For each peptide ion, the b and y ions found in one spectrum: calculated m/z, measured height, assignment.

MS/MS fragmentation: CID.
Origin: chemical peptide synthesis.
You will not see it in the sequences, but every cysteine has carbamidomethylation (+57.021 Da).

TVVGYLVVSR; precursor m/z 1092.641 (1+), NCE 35
[357.213,9.7] b4;[361.219,27.5] y3;[460.288,35.6] y4;[520.277,42.8] b5;[573.372,53.4] y5;[633.361,97.5] b6
[732.429,100.0] b7;[736.435,40.9] y6;[793.457,75.9] y7;[831.497,30.3] b8;[892.525,53.0] y8;[918.529,11.0] b9
[991.594,37.9] y9

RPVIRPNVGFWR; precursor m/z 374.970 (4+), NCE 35
[175.119,6.5] y1;[177.118,1.8] b3 2+;[181.103,1.5] y2 2+;[208.143,0.1] b5 3+;[233.660,0.2] b4 2+;[240.494,0.1] b6 3+
[254.637,16.2] y3 2+;[278.508,1.2] b7 3+;[283.148,18.2] y4 2+;[311.531,14.5] b8 3+;[311.711,14.5] b5 2+;[330.538,96.3] b9 3+
[332.682,4.0] y5 2+;[353.230,1.0] b3;[360.237,2.2] b6 2+;[361.198,29.4] y2;[382.217,0.3] y9 3+;[415.240,2.2] y10 3+
[417.259,100.0] b7 2+;[438.230,0.6] y7 2+;[441.588,2.6] b11 3+;[466.793,57.0] b8 2+;[495.304,60.8] b9 2+;[508.267,51.8] y3
[516.280,1.0] y8 2+;[565.288,24.3] y4;[568.838,4.7] b10 2+;[572.822,0.9] y9 2+;[622.357,0.1] y10 2+;[622.415,0.1] b5
[661.878,0.1] b11 2+;[664.357,0.1] y5;[719.468,0.1] b6

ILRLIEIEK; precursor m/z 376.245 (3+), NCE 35
[147.113,2.7] y1;[192.142,0.2] b3 2+;[195.123,0.8] y3 2+;[227.175,5.1] b2;[248.684,1.4] b4 2+;[259.645,0.7] y4 2+
[276.155,1.4] y2;[305.226,6.5] b5 2+;[316.187,0.9] y5 2+;[372.729,0.1] y6 2+;[383.277,1.9] b3;[389.239,8.4] y3
[426.289,0.9] b7 2+;[450.779,51.6] y7 2+;[490.811,0.5] b8 2+;[496.361,4.8] b4;[507.321,100.0] y8 2+;[518.282,19.7] y4
[609.445,3.3] b5;[631.366,0.8] y5;[738.487,1.7] b6;[744.450,0.1] y6;[851.571,0.5] b7

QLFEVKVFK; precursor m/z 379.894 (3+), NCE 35
[147.113,0.6] y1;[147.594,0.1] y2 2+;[197.128,10.2] y3 2+;[242.150,1.8] b2;[261.176,6.6] y4 2+;[294.181,1.5] y2
[310.710,100.0] y5 2+;[373.216,2.7] b6 2+;[389.218,0.2] b3;[393.250,3.0] y3;[422.750,0.1] b7 2+;[448.766,57.6] y7 2+
[496.284,3.4] b8 2+;[505.308,4.6] y8 2+;[518.261,7.3] b4;[521.345,1.0] y4;[617.329,0.2] b5;[620.413,0.5] y5
[745.424,0.1] b6;[749.456,0.2] y6

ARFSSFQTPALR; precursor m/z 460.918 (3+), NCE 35
[175.119,4.6] y1;[188.111,0.1] b3 2+;[228.146,23.5] b2;[228.650,23.5] y4 2+;[275.143,0.8] b5 2+;[279.174,10.9] y5 2+
[288.203,2.7] y2;[343.203,14.3] y6 2+;[348.677,16.6] b6 2+;[359.240,7.3] y3;[375.214,3.6] b3;[412.706,70.9] b7 2+
[416.737,7.3] y7 2+;[456.293,100.0] y4;[462.246,1.0] b4;[463.230,0.2] b8 2+;[503.769,0.8] y9 2+;[511.756,1.9] b9 2+
[547.275,1.6] b10 2+;[549.278,9.1] b5;[557.341,50.2] y5;[577.304,7.7] y10 2+;[603.817,4.8] b11 2+;[655.354,0.2] y11 2+
[685.399,11.2] y6;[696.346,17.9] b6;[824.405,6.8] b7;[832.468,0.4] y7;[925.453,8.7] b8

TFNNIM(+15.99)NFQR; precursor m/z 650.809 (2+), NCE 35
[249.123,12.9] b2;[303.178,23.1] y2;[356.166,6.0] y5 2+;[363.166,5.6] b3;[412.708,5.8] y6 2+;[450.246,30.2] y3
[477.209,27.4] b4;[526.751,72.1] y8 2+;[564.289,44.0] y4;[590.293,41.5] b5;[600.285,10.0] y9 2+;[711.324,100.0] y5
[737.329,8.5] b6;[824.408,25.8] y6;[851.372,3.9] b7;[938.451,23.0] y7;[998.440,2.8] b8;[1052.494,41.3] y8
[1126.499,10.2] b9

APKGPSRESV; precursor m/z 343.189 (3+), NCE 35
[118.086,2.6] y1;[149.100,0.1] b3 2+;[169.097,2.1] b2;[177.610,0.1] b4 2+;[205.118,1.4] y2;[226.137,2.7] b5 2+
[245.635,0.1] y4 2+;[269.653,0.5] b6 2+;[289.151,0.2] y5 2+;[297.192,0.5] b3;[334.161,1.0] y3;[347.703,0.3] b7 2+
[354.214,1.1] b4;[366.188,0.8] y7 2+;[412.225,4.8] b8 2+;[430.235,27.9] y8 2+;[451.266,0.1] b5;[455.741,36.7] b9 2+
[478.762,100.0] y9 2+;[490.262,1.6] y4;[577.294,2.1] y5;[674.347,0.1] y6;[694.399,0.1] b7;[731.368,1.3] y7

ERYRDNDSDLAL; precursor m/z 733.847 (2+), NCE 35
[286.151,1.9] b2;[316.223,1.8] y3;[417.696,3.3] b6 2+;[431.250,1.0] y4;[449.214,1.9] b3;[475.210,57.5] b7 2+
[509.744,1.3] y9 2+;[518.282,4.2] y5;[518.726,4.2] b8 2+;[576.239,100.0] b9 2+;[591.275,0.5] y10 2+;[605.315,3.4] b4
[632.781,9.1] b10 2+;[668.300,21.4] b11 2+;[669.326,26.9] y11 2+;[720.342,10.0] b5;[747.352,2.0] y7;[834.385,0.6] b6
[862.379,0.1] y8;[949.412,3.4] b7;[1018.480,0.3] y9;[1036.444,0.2] b8;[1151.471,0.1] b9;[1181.543,2.7] y10
[1264.555,0.1] b10;[1335.592,0.1] b11

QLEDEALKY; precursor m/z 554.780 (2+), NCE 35
[182.081,46.3] y1;[242.150,15.3] b2;[310.176,100.0] y2;[312.174,1.5] y5 2+;[371.193,24.6] b3;[423.260,30.0] y3
[434.208,5.7] y7 2+;[464.243,37.2] b8 2+;[486.219,3.3] b4;[490.750,3.0] y8 2+;[494.297,32.9] y4;[615.262,2.3] b5
[623.340,19.9] y5;[686.299,8.6] b6;[738.367,29.5] y6;[799.383,37.2] b7;[867.409,34.4] y7;[927.478,23.7] b8
[980.494,3.0] y8

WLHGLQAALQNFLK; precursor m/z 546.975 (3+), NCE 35
[204.136,0.9] y3 2+;[219.118,1.4] b3 2+;[260.197,12.7] y2;[261.158,4.4] y4 2+;[300.171,3.1] b2;[304.171,1.9] b5 2+
[325.187,8.0] y5 2+;[368.200,9.0] b6 2+;[381.729,33.5] y6 2+;[403.719,26.9] b7 2+;[407.265,8.4] y3;[417.248,20.1] y7 2+
[437.230,5.7] b3;[439.238,87.4] b8 2+;[452.766,10.2] y8 2+;[494.251,7.3] b4;[495.780,53.9] b9 2+;[516.795,12.9] y9 2+
[521.308,53.0] y4;[559.809,16.0] b10 2+;[573.338,3.1] y10 2+;[601.848,4.1] y11 2+;[607.335,6.1] b5;[616.830,4.6] b11 2+
[649.367,100.0] y5;[670.378,6.5] y12 2+;[690.365,42.8] b12 2+;[726.920,3.2] y13 2+;[735.394,12.5] b6;[746.907,59.2] b13 2+
[762.451,85.0] y6;[806.431,17.9] b7;[833.488,21.6] y7;[877.468,36.0] b8;[904.525,10.2] y8;[990.552,3.3] b9
[1032.584,0.2] y9;[1118.611,0.4] b10;[1379.722,0.4] b12

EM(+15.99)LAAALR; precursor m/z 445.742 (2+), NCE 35
[175.119,12.0] y1;[215.642,0.2] y4 2+;[251.161,0.1] y5 2+;[277.085,6.4] b2;[288.203,40.2] y2;[307.703,3.9] y6 2+
[359.240,100.0] y3;[381.221,1.2] y7 2+;[390.169,3.9] b3;[430.277,77.8] y4;[461.206,1.6] b4;[501.314,40.1] y5
[532.244,1.9] b5;[603.281,0.9] b6;[614.398,31.4] y6;[716.365,1.0] b7;[761.434,0.1] y7